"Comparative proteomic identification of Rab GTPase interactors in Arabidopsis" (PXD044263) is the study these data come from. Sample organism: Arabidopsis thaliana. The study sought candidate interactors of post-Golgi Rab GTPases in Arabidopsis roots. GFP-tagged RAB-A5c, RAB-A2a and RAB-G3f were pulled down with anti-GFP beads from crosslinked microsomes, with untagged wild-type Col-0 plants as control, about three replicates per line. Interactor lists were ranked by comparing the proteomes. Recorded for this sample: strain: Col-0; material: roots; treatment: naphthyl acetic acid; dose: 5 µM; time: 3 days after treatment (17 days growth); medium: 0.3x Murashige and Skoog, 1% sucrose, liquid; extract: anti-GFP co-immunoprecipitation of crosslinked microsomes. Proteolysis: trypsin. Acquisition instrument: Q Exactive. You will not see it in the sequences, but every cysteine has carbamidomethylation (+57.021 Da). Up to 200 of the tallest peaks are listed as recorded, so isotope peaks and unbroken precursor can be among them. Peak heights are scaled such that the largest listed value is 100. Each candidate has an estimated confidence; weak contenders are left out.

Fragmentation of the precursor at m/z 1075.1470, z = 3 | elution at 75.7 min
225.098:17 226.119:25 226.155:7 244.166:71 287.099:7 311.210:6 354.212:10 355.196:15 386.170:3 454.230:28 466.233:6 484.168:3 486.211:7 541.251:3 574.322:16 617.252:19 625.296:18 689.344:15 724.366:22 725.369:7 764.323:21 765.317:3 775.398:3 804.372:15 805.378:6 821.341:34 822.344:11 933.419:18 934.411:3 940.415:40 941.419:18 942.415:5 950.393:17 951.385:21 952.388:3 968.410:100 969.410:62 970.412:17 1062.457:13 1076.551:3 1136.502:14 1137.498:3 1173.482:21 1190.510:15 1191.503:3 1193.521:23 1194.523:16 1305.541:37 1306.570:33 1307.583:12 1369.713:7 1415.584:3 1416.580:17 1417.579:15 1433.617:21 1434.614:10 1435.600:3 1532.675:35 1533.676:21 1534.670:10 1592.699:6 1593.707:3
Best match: HSFNMFGFPAGIDGNVVQDQEEDDTTQPK - almost certain
Modifications: none
Molecular formula: C139H203N37O50S
Monoisotopic mass: 3222.4200 Da
Mass error: -0.3 ppm
Bond coverage: 19 of 28
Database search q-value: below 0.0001
Measured neutral mass: 3222.419 Da
Explained peaks: 225.098 = b2 | 226.119 = int(QP) | 226.155 = y2-H2O | 244.166 = y2 | 287.099 = int(DGN) | 354.212 = y3-H2O | 355.196 = y3-NH3 | 386.170 = int(DGNV) | 454.230 = int(PAGID) | 486.211 = b4 | 574.322 = y5 | 617.252 = b5 | 689.344 = y6 | 764.323 = b6 | 804.372 = y7 | 805.378 = y7 isotope | 821.341 = b7 | 822.344 = b7 isotope | 933.419 = y8 | 940.415 = a8 | 941.419 = a8 isotope | 942.415 = a8 2nd isotope | 950.393 = b8-H2O | 951.385 = b8-NH3 | 952.388 = b8-NH3 isotope | 968.410 = b8 | 969.410 = b8 isotope | 970.412 = b8 2nd isotope | 1062.457 = y9 | 1136.502 = b10 | 1137.498 = b10 isotope | 1173.482 = y10-NH3 | 1190.510 = y10 | 1191.503 = y10 isotope | 1193.521 = b11 | 1194.523 = b11 isotope | 1305.541 = y11 | 1415.584 = y12-H2O | 1416.580 = y12-NH3 | 1417.579 = y12-NH3 isotope | 1433.617 = y12 | 1434.614 = y12 isotope | 1532.675 = y13 | 1533.676 = y13 isotope | 1534.670 = y13 2nd isotope | 1592.699 = b15 | 1593.707 = b15 isotope